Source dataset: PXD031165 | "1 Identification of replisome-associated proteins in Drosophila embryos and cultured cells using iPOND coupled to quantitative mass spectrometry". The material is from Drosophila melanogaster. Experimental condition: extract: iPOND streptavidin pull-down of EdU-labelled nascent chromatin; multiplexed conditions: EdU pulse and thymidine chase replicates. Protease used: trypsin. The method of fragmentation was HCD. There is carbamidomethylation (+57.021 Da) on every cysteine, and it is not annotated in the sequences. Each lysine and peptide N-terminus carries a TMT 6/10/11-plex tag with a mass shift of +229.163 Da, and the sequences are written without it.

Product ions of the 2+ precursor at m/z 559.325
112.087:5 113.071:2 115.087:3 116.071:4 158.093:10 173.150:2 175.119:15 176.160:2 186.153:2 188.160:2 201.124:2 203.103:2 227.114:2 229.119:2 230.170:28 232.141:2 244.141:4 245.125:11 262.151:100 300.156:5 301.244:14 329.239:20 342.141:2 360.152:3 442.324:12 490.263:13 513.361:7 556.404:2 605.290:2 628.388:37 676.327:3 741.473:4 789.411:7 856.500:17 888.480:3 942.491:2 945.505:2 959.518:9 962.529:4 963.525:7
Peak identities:
112.087	immonium R-NH3
158.093	y1-NH3
175.119	y1
201.124	DL-CO internal
229.119	DL internal
230.170	tag ion
244.141	y2-H2O
245.125	y2-NH3
262.151	y2
300.156	LAD internal
301.244	a1
329.239	b1
360.152	y3-NH3
442.324	b2
490.263	y4
513.361	b3
605.290	y5
628.388	b4
676.327	y6
741.473	b5
789.411	y7
856.500	b6
Interpretation: VLADLDSR
Estimated confidence: secure
Other candidates: none found
PTMs: only the fixed ones
Formula: C45[13C]4H85N12[15N]O16
Calculated mass: 1116.6342 Da
Intensity explained: 86%
Bonds covered: 7 of 7
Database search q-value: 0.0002
Precursor neutral mass: 1116.635 Da